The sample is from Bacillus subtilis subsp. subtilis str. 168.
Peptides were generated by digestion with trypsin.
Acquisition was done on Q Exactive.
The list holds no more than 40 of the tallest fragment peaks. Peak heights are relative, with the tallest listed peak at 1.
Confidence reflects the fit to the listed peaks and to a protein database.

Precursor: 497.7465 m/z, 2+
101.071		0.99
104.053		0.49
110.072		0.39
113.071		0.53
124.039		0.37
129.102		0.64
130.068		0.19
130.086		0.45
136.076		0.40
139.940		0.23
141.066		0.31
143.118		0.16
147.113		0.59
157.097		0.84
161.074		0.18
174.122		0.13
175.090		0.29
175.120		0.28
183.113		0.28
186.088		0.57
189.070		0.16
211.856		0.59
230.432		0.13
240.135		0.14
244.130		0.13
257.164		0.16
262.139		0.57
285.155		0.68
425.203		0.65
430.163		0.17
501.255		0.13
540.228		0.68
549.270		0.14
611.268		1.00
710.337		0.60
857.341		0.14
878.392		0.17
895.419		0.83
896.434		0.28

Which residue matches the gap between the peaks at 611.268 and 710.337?
The gap comes to 99.069. The residue that fits is valine (V), residue mass 99.068.

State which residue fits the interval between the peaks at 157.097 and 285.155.
Peak-to-peak difference 128.058; matches glutamine (Q), residue mass 128.059.

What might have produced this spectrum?
VGQVAN(+0.98)YDK (99%)

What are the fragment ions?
[(611.268, "y_5"), (101.071, "imm Q"), (157.097, "b_2"), (895.419, "y_8"), (285.155, "b_3"), (540.228, "y_4"), (425.203, "y_3"), (129.102, "a_2"), (710.337, "y_6"), (147.113, "y_1"), (186.088, "internal GQ"), (262.139, "y_2"), (130.086, "y_1-NH3"), (136.076, "imm Y"), (878.392, "y_8-NH3"), (257.164, "a_3"), (244.130, "y_2-H2O")]

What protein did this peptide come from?
DNA-directed RNA polymerase subunit alpha (rpoA, P20429), residues 185 to 193.

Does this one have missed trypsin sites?
No, none.

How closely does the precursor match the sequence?
Expected m/z 497.7456; deviation +1.7 ppm.

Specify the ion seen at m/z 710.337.
The peak at m/z 710.337 is assigned to y_6, which represents the last 6 residues (VANYDK), charge 1+.